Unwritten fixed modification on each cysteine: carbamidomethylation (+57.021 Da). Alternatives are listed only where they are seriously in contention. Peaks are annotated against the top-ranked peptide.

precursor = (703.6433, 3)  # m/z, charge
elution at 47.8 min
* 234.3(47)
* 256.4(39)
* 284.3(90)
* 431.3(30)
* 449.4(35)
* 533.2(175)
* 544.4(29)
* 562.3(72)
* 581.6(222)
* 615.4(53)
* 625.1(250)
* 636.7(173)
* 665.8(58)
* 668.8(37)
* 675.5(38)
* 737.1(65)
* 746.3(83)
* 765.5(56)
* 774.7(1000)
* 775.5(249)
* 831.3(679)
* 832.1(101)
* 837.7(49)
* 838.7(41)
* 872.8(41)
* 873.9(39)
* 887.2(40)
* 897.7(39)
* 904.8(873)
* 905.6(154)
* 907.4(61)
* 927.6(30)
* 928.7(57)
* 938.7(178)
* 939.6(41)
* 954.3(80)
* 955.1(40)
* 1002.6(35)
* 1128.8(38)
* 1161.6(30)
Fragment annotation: 234.3 y2, 675.5 y5, 1161.6 y9, 581.6 y9²⁺, 625.1 y10²⁺, 774.7 y13²⁺, 831.3 y14²⁺, 904.8 y15²⁺, 954.3 y16²⁺, 636.7 y16³⁺, 449.4 b4, 562.3 b5, 938.7 b16²⁺, 765.5 y13-H2O²⁺, 284.3 b3-H2O, 544.4 b5-H2O, 533.2 y8²⁺ or b14³⁺
Match: DSVM(+15.99)LGEISPHHDYYDSK, 99%
Modified residues: oxidation on M4; Monoisotopic mass: 2107.9157 Da; Precursor mass error: -3.6 ppm; Intensity explained: 74%; Backbone bonds with an ion: 8 of 17; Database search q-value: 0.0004; Protein: Period circadian protein (per, P07663); Organism: Drosophila melanogaster; Observed mass: 2107.908 Da; Stretches of unproven order: D1-S2, G6-I8, P10-D13, Y14-D16, S17-K18

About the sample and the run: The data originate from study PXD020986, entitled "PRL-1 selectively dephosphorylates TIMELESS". Derived from Drosophila melanogaster. Conditions of this sample: strain: S2; material: cells, immunoprecipitated gel band. The digestion used trypsin. Precursors were fragmented using CID; instrument: LTQ Orbitrap Elite. MS2 resolution: low (0.5 m/z tolerance).